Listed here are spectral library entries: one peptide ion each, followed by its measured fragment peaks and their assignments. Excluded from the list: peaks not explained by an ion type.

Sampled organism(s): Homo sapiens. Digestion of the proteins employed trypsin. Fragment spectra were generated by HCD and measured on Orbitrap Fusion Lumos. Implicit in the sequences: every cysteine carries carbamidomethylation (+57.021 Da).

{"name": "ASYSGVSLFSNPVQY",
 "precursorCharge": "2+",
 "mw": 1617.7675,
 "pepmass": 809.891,
 "data": [[120.08, 207, "imm F"], [136.08, 534, "imm Y"], [169.13, 271, "int PV-CO"], [182.08, 178, "y1"], [197.13, 186, "int PV"], [201.12, 73, "int SL"], [202.08, 47, "int SN"], [212.10, 64, "int NP"], [223.11, 50, "int SY-CO"], [226.12, 67, "int SGV-H2O"], [228.13, 91, "int VQ"], [244.13, 71, "int SGV"], [251.10, 66, "int SY"], [292.13, 999, "y2-H2O"], [293.11, 736, "y2-NH3"], [304.13, 97, "b3-H2O"], [310.14, 419, "y2"], [311.17, 67, "int NPV"], [325.19, 469, "int PVQ"], [348.19, 57, "int SLF"], [349.15, 79, "int FSN"], [398.20, 92, "int SNPV"], [409.17, 55, "b4"], [439.23, 48, "int NPVQ"], [448.18, 65, "b5-H2O"], [489.23, 78, "y4-NH3"], [506.26, 434, "y4"], [537.27, 94, "a6"], [547.25, 156, "b6-H2O"], [565.26, 140, "b6"], [620.31, 62, "y5"], [634.28, 62, "b7-H2O"], [652.30, 57, "b7"], [747.37, 119, "b8-H2O"], [765.38, 70, "b8"], [894.43, 100, "b9-H2O"], [912.45, 70, "b9"], [981.47, 63, "b10-H2O"], [1095.51, 105, "b11-H2O"], [1113.52, 98, "b11"]]}
Match confidence: 99%

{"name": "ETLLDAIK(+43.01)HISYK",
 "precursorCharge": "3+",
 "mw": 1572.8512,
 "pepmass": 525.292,
 "data": [[129.10, 339, "y1-H2O"], [130.09, 138, "y1-NH3"], [136.08, 110, "imm Y"], [147.11, 299, "y1"], [159.08, 139, "int DA-CO"], [187.07, 149, "int DA"], [199.18, 412, "int LL-CO"], [201.12, 121, "int IS"], [203.10, 229, "a2"], [213.09, 349, "b2-H2O"], [227.18, 162, "int LL"], [229.12, 292, "int LD"], [231.10, 174, "b2"], [300.16, 442, "int LDA"], [310.18, 264, "y2"], [326.17, 288, "b3-H2O"], [342.20, 177, "int LLD"], [397.21, 613, "y3"], [409.73, 120, "y6²⁺"], [413.24, 142, "int LLDA"], [457.76, 156, "y7-NH3²⁺"], [466.27, 207, "y7²⁺"], [493.28, 303, "y8-NH3²⁺"], [501.79, 373, "y8²⁺"], [510.29, 385, "y4"], [550.79, 661, "y9-NH3²⁺"], [559.30, 693, "y9²⁺"], [607.33, 366, "y10-NH3²⁺"], [615.85, 381, "y10²⁺"], [647.35, 999, "y5"], [801.43, 360, "y6-NH3"], [818.45, 415, "y6"], [931.54, 143, "y7"], [1100.58, 155, "y9-NH3"], [1117.60, 129, "y9"]]}
Match confidence: 90%

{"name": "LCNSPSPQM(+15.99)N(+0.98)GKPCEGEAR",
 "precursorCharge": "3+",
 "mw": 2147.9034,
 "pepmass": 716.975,
 "data": [[133.04, 59, "imm C(cam)"], [157.10, 60, "int SP-CO"], [175.12, 121, "y1"], [185.09, 103, "int SP"], [186.12, 60, "int GK"], [202.08, 113, "int NS"], [226.12, 208, "int PQ"], [246.13, 198, "a2"], [246.16, 257, "y2"], [274.12, 610, "b2"], [275.08, 212, "int CN"], [362.11, 149, "int CNS"], [373.15, 82, "int PQM(+15.99)"], [388.17, 107, "b3"], [409.68, 121, "y7²⁺"], [432.22, 158, "y4"], [475.20, 119, "b4"], [488.18, 176, "int PQM(+15.99)N(+0.98)"], [502.24, 94, "y9²⁺"], [559.75, 61, "y10²⁺"], [561.26, 62, "y5"], [633.27, 90, "y11²⁺"], [672.27, 122, "int PSPQM(+15.99)N(+0.98)"], [673.30, 114, "int PQM(+15.99)N(+0.98)GK"], [713.82, 501, "y13-CH4SO²⁺"], [721.29, 70, "y6"], [736.82, 75, "y13-H2O²⁺"], [737.32, 93, "y13-NH3²⁺"], [745.82, 887, "y13²⁺"], [757.34, 99, "y14-CH4SO²⁺"], [789.34, 184, "y14²⁺"], [805.87, 279, "y15-CH4SO²⁺"], [818.35, 999, "y7"], [828.86, 109, "y15-H2O²⁺"], [837.87, 699, "y15²⁺"], [849.38, 105, "y16-CH4SO²⁺"], [881.38, 212, "y16²⁺"], [906.40, 128, "y17-CH4SO²⁺"], [929.89, 111, "y17-NH3²⁺"], [938.40, 180, "y17²⁺"], [946.44, 100, "y8"], [1003.46, 599, "y9"], [1118.49, 307, "y10"], [1201.53, 117, "y11-CH4SO"], [1265.53, 92, "y11"]]}
Match confidence: 99%